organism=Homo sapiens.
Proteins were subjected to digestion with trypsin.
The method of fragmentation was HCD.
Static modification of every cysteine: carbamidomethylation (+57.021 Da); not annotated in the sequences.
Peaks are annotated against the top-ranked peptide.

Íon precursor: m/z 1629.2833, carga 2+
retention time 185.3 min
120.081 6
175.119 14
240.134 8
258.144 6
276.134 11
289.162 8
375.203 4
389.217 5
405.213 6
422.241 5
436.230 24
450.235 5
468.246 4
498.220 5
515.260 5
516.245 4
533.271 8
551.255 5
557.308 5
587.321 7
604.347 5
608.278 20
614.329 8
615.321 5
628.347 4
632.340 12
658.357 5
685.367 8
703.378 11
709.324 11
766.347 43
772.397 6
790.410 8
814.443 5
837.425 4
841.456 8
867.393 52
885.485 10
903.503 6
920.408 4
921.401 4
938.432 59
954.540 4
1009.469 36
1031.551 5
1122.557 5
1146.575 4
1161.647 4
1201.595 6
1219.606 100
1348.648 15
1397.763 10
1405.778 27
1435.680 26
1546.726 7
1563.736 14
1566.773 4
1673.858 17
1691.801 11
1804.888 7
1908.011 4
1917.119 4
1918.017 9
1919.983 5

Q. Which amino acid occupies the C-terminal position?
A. Arginine [R].

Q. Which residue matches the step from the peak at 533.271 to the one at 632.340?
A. Gap of 99.069 observed, consistent with residue mass 99.068 for valine (V).

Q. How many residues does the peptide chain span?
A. Residue count: 30.

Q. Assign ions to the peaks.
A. 175.119 [y1]; 289.162 [y2]; 436.230 [y3]; 551.255 [y4]; 608.278 [y5]; 709.324 [y6]; 766.347 [y7]; 867.393 [y8]; 938.432 [y9]; 1009.469 [y10]; 1122.557 [y11]; 1219.606 [y12]; 1348.648 [y13]; 1435.680 [y14]; 1563.736 [y15]; 1691.801 [y16]; 1804.888 [y17]; 258.144 [b3]; 405.213 [b4]; 533.271 [b5]; 632.340 [b6]; 703.378 [b7]; 790.410 [b8]; 1031.551 [b10]; 1146.575 [b11]; 1566.773 [b14]; 921.401 [y9-NH3]; 1201.595 [y12-H2O]; 240.134 [b3-H2O]; 515.260 [b5-H2O]; 516.245 [b5-NH3]; 614.329 [b6-H2O]; 685.367 [b7-H2O]; 772.397 [b8-H2O]; 885.485 [b9-H2O]; 604.347 [a6]; 276.134 [internal FQ]; 375.203 [internal FQV]; 389.217 [internal LFQ]; 120.081 [imm(F)]

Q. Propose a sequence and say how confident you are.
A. GSLFQVASLQDCFLQQSEPLAATGTGDFNR
Reliability: firm

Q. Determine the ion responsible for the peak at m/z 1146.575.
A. Ion: b11. m/z: 1146.575. Corresponds to the first 11 residues (GSLFQVASLQD), charge 1+.

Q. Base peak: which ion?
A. Assignment for m/z 1219.606: y12, i.e. the last 12 residues (PLAATGTGDFNR), charge 1+.